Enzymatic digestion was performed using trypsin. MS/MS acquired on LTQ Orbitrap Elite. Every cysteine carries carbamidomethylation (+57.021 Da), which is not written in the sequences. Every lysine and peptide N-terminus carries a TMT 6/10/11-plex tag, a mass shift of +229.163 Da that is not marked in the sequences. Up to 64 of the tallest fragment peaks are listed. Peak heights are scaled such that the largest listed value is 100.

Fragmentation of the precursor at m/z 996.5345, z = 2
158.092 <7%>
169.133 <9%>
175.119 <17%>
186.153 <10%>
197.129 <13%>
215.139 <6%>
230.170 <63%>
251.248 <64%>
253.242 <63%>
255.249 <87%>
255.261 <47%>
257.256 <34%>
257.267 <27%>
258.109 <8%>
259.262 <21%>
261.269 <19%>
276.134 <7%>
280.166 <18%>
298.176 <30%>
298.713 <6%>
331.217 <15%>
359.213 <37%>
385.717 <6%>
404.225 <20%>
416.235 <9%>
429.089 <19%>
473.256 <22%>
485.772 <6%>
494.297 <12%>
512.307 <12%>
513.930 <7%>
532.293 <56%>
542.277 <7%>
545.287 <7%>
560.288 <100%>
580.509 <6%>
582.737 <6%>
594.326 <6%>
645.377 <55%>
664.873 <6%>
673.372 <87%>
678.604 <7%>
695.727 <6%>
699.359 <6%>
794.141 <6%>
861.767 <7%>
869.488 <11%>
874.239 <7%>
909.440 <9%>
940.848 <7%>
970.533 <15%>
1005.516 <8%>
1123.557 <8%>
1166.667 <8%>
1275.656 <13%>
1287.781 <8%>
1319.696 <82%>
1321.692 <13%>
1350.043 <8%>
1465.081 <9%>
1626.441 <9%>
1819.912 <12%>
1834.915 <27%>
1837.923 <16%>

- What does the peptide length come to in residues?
  The peptide is 17 residues long.

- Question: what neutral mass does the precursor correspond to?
  First m/z − 1.00728, then × 2: 1991.054 Da.

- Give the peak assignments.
  560.288 (b4) | 673.372 (b5) | 1319.696 (y12) | 230.170 (intact tag) | 532.293 (a4) | 645.377 (a5) | 359.213 (b1) | 298.176 (SIP internal) | 473.256 (b3) | 404.225 (y4) | 280.166 (SIP-H2O internal) | 175.119 (y1) | 331.217 (a1) | 970.533 (b8) | 512.307 (PVTLT internal) | 869.488 (b7) | 909.440 (y8) | 416.235 (b2) | 1166.667 (b10-H2O) | 158.092 (y1-NH3) | 542.277 (b4-H2O)

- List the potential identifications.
  1) EGGSIPVTLTFQEATGR [0.99]

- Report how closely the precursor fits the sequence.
  The expected m/z is 996.5336, making the error +0.9 ppm.

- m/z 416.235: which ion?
  The ion b2 gives the peak at m/z 416.235; it corresponds to the first 2 residues (EG), charge 1+.

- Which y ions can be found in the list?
  y1, y4, y8 and y12.